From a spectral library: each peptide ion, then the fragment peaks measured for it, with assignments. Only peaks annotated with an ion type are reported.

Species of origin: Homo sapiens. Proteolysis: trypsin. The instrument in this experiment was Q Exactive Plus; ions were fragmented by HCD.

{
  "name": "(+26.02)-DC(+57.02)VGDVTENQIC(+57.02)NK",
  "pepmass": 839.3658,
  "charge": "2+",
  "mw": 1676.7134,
  "mz": [1376.646, 1277.580, 1260.564, 1220.559, 1105.532, 1006.464, 905.412, 776.373, 672.267, 662.329, 573.197, 534.275, 458.174, 421.186, 404.161, 401.148, 373.155, 302.081, 275.083, 274.085, 261.156, 243.109, 147.113, 130.086, 129.102],
  "intensity": [157, 519, 88, 100, 148, 333, 154, 176, 35, 83, 385, 129, 72, 434, 64, 158, 75, 999, 58, 473, 130, 37, 146, 72, 216],
  "label": ["y12", "y11", "y11-NH3", "y10", "y9", "y8", "y7", "y6", "b6", "y5", "b5", "y4", "b4", "y3", "y3-NH3", "b3", "a3", "b2", "int. C(+57.02)N", "a2", "y2", "int. NQ", "y1", "y1-NH3", "y1-H2O"]
}
Match confidence: 0.90